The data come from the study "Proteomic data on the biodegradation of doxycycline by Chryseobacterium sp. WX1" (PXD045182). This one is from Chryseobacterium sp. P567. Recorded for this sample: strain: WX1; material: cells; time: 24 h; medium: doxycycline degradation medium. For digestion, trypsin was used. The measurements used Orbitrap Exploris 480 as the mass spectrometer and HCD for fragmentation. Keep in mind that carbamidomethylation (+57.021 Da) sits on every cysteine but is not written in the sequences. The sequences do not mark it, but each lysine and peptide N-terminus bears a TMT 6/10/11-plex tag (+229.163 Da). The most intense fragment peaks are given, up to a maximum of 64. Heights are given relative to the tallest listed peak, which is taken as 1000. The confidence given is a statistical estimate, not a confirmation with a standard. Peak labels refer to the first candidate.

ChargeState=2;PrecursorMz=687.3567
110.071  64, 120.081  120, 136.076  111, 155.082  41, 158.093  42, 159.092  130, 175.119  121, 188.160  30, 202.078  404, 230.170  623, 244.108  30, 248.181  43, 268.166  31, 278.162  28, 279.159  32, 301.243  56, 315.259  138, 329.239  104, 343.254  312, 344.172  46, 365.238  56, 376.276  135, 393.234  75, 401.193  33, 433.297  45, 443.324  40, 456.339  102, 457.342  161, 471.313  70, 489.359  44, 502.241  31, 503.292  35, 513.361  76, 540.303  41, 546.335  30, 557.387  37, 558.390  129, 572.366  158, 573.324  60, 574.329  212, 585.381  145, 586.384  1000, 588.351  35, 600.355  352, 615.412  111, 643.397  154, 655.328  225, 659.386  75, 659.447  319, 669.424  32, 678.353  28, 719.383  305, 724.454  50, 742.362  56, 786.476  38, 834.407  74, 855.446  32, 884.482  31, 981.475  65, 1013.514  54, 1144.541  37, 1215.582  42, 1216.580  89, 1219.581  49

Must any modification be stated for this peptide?
Yes, specifically deamidation on N3.

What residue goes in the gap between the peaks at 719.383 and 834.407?
Peak-to-peak difference 115.024; matches asparagine (N) with deamidation, residue mass 115.027.

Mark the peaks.
ion	m/z
imm. F	120.081
imm. Y	136.076
y1-NH3	158.093
imm. W	159.092
y1	175.119
cleaved tag	230.170
y2-NH3	344.172
a1	365.238
b1	393.234
y3-NH3	401.193
y4-NH3	502.241
b2	540.303
b3	655.328
precursor-H2O++	678.353
y6	719.383
b4	742.362
y7	834.407
b5	855.446
y8	981.475
b7	1013.514

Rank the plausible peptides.
- YFN[Deamidated]SITGWR | almost certain, 99%